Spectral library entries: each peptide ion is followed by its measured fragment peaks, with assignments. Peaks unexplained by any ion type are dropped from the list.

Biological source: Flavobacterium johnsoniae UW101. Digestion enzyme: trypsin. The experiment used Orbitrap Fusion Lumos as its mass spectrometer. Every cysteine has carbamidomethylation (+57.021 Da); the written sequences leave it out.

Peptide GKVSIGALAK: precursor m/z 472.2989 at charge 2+
mz=129.102; I=100; annotation=y1-H2O+
mz=130.085; I=7; annotation=y1-NH3+
mz=147.112; I=13; annotation=y1+
mz=186.123; I=44; annotation=b2+
mz=200.139; I=5; annotation=y2-H2O+
mz=218.150; I=14; annotation=y2+
mz=242.150; I=7; annotation=int IGA
mz=256.165; I=5; annotation=int ALA
mz=267.181; I=15; annotation=b3-H2O+
mz=285.191; I=13; annotation=b3+
mz=313.187; I=6; annotation=int GALA
mz=329.182; I=8; annotation=int SIGA
mz=331.233; I=14; annotation=y3+
mz=459.292; I=16; annotation=y5+
mz=613.364; I=6; annotation=b7+
mz=659.407; I=40; annotation=y7+
mz=758.476; I=39; annotation=y8+
Assignment confidence: 99%

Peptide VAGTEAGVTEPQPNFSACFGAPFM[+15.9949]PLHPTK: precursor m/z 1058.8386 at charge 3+
mz=171.113; I=28; annotation=b2+
mz=212.103; I=56; annotation=int PN
mz=213.087; I=11; annotation=int TE-H2O
mz=226.118; I=68; annotation=int PQ
mz=228.134; I=17; annotation=b3+
mz=231.097; I=14; annotation=int TE
mz=235.119; I=20; annotation=int HP
mz=311.171; I=28; annotation=b4-H2O+
mz=329.182; I=17; annotation=b4+
mz=345.213; I=73; annotation=y3+
mz=348.203; I=18; annotation=int PLH
mz=359.153; I=11; annotation=int AGTE
mz=359.172; I=25; annotation=int PNF
mz=365.128; I=12; annotation=int CFG
mz=392.164; I=21; annotation=int PFM[+15.9949]
mz=437.214; I=16; annotation=int PQPN
mz=440.214; I=28; annotation=b5-H2O+
mz=446.203; I=19; annotation=int PNFS
mz=458.225; I=15; annotation=b5+
mz=464.262; I=17; annotation=y4-H2O+
mz=482.272; I=24; annotation=y4+
mz=511.251; I=17; annotation=b6-H2O+
mz=542.286; I=11; annotation=y9++
mz=568.272; I=35; annotation=b7-H2O+
mz=584.283; I=14; annotation=int PQPNF
mz=586.284; I=19; annotation=b7+
mz=667.341; I=19; annotation=b8-H2O+
mz=685.353; I=12; annotation=b8+
mz=692.409; I=70; annotation=y6+
mz=739.360; I=26; annotation=int PFM[+15.9949]PLH
mz=775.442; I=14; annotation=y7-CH4SO+
mz=839.440; I=11; annotation=y7+
mz=897.433; I=15; annotation=b10-H2O+
mz=915.441; I=12; annotation=b10+
mz=985.982; I=20; annotation=y18-CH4SO++
mz=1017.980; I=26; annotation=y18++
mz=1019.567; I=94; annotation=y9-CH4SO+
mz=1083.564; I=100; annotation=y9+
mz=1090.606; I=16; annotation=y10-CH4SO+
mz=1098.536; I=12; annotation=y20-CH4SO++
mz=1122.541; I=13; annotation=b12-H2O+
mz=1130.538; I=13; annotation=y20++
mz=1131.039; I=20; annotation=y20++ 13C
mz=1140.555; I=11; annotation=b12+
mz=1147.626; I=41; annotation=y11-CH4SO+
mz=1211.624; I=37; annotation=y11+
mz=1294.692; I=26; annotation=y12-CH4SO+
mz=1358.691; I=18; annotation=y12+
mz=1454.724; I=29; annotation=y13-CH4SO+
mz=1518.723; I=16; annotation=y13+
mz=1525.758; I=16; annotation=y14-CH4SO+
mz=1612.794; I=20; annotation=y15-CH4SO+
mz=1676.791; I=12; annotation=y15+
mz=1970.962; I=16; annotation=y18-CH4SO+
Assignment confidence: 99%

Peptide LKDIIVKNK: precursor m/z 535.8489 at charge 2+
mz=129.102; I=100; annotation=y1-H2O+
mz=130.086; I=4; annotation=y1-NH3+
mz=147.112; I=6; annotation=y1+
mz=228.170; I=4; annotation=int VK
mz=242.186; I=15; annotation=b2+
mz=261.155; I=12; annotation=y2+
mz=342.202; I=15; annotation=int DII
mz=357.213; I=9; annotation=b3+
mz=389.250; I=9; annotation=y3+
mz=441.270; I=6; annotation=int DIIV
mz=470.298; I=6; annotation=b4+
mz=479.308; I=14; annotation=y8++
mz=488.318; I=7; annotation=y4+
mz=601.402; I=12; annotation=y5+
mz=714.486; I=7; annotation=y6+
mz=829.512; I=35; annotation=y7+
Assignment confidence: 99%

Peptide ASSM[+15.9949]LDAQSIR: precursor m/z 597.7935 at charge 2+
mz=131.081; I=7; annotation=a2+
mz=159.076; I=7; annotation=b2+
mz=175.118; I=13; annotation=y1+
mz=183.112; I=5; annotation=int SI-H2O
mz=201.123; I=9; annotation=int SI
mz=217.064; I=4; annotation=int SM[+15.9949]-H2O
mz=228.097; I=15; annotation=b3-H2O+
mz=233.131; I=4; annotation=int M[+15.9949]L-CO
mz=235.074; I=19; annotation=int SM[+15.9949]
mz=246.108; I=3; annotation=b3+
mz=261.126; I=3; annotation=int M[+15.9949]L
mz=288.203; I=5; annotation=y2+
mz=304.095; I=3; annotation=int SSM[+15.9949]-H2O
mz=322.106; I=5; annotation=int SSM[+15.9949]
mz=330.147; I=2; annotation=int SM[+15.9949]L-H2O
mz=348.158; I=3; annotation=int SM[+15.9949]L
mz=375.133; I=10; annotation=b4-H2O+
mz=375.235; I=17; annotation=y3+
mz=393.144; I=5; annotation=b4+
mz=442.229; I=3; annotation=b5-CH4SO+
mz=443.242; I=7; annotation=y8-CH4SO++
mz=463.185; I=2; annotation=int SM[+15.9949]LD
mz=475.242; I=5; annotation=y8++
mz=486.759; I=9; annotation=y9-CH4SO++
mz=503.293; I=16; annotation=y4+
mz=518.758; I=2; annotation=y9++
mz=565.793; I=10; annotation=parent-CH4SO++
mz=574.331; I=56; annotation=y5+
mz=672.333; I=5; annotation=y6-NH3+
mz=689.357; I=100; annotation=y6+
mz=784.429; I=2; annotation=y7-H2O+
mz=785.415; I=2; annotation=y7-NH3+
mz=802.441; I=99; annotation=y7+
mz=885.479; I=13; annotation=y8-CH4SO+
mz=949.477; I=11; annotation=y8+
mz=972.510; I=14; annotation=y9-CH4SO+
mz=1036.510; I=10; annotation=y9+
Assignment confidence: 99%

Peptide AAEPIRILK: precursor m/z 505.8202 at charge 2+
mz=102.054; I=15; annotation=imm E
mz=115.086; I=37; annotation=a2+
mz=129.102; I=32; annotation=y1-H2O+
mz=130.086; I=15; annotation=y1-NH3+
mz=143.081; I=42; annotation=b2+
mz=147.112; I=24; annotation=y1+
mz=173.091; I=4; annotation=int AE-CO
mz=201.087; I=6; annotation=int AE
mz=260.196; I=6; annotation=y2+
mz=272.124; I=9; annotation=b3+
mz=367.245; I=5; annotation=int PIR
mz=370.263; I=52; annotation=y6++
mz=425.778; I=18; annotation=y7-H2O++
mz=434.782; I=8; annotation=y7++
mz=470.298; I=7; annotation=y8++
mz=529.379; I=6; annotation=y4+
mz=638.365; I=7; annotation=b6+
mz=642.465; I=8; annotation=y5+
mz=722.487; I=5; annotation=y6-NH3+
mz=739.517; I=100; annotation=y6+
mz=850.552; I=10; annotation=y7-H2O+
mz=868.559; I=25; annotation=y7+
Assignment confidence: 99%